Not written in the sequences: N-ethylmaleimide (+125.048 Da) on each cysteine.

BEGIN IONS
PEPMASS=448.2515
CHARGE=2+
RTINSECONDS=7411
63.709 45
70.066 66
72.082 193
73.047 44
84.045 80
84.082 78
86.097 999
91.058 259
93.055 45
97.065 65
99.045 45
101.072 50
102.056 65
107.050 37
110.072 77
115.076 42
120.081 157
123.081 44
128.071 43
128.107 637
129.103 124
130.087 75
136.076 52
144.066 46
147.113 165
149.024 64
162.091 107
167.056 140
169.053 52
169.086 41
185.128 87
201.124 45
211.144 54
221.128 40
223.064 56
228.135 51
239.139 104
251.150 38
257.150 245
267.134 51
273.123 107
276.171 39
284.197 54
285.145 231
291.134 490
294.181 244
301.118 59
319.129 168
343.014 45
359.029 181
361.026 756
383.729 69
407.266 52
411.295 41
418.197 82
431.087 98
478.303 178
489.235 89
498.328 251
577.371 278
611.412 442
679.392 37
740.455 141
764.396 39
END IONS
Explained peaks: {"y1": 147.113, "y2": 294.181, "y3": 407.266, "y4": 478.303, "y5": 577.371, "b2": 319.129, "b3": 418.197, "b4": 489.235, "y1-H2O": 129.103, "y1-NH3": 130.087, "y2-H2O": 276.171, "b2-H2O": 301.118, "a1": 128.071, "a2": 291.134, "int. VAI": 284.197, "imm. V": 72.082, "imm. E-H2O": 84.045, "imm. K-NH3": 84.082, "imm. L/I": 86.097, "imm. E": 102.056, "imm. F": 120.081, "imm. Y": 136.076}
Top candidate: [Delta:H(2)C(2)]-EYVAIFK 85%
Mods: an acetaldehyde adduct on the N-terminus; Monoisotopic mass: 894.4851 Da; Intensity explained: 42%; Backbone bonds with an ion: 5 of 6; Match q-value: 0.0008; Neutral mass: 894.488 Da; Order not fixed by the main ion series: E1-Y2

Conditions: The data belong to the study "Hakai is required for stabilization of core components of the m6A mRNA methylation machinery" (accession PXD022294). Organism of origin: Drosophila melanogaster. Sample details: strain: S2R+; material: cells; silac mix: Hakai knockdown (heavy) vs lacZ control knockdown (light), forward. Protease: trypsin. Fragmentation was carried out by HCD, with Q Exactive Plus as the instrument.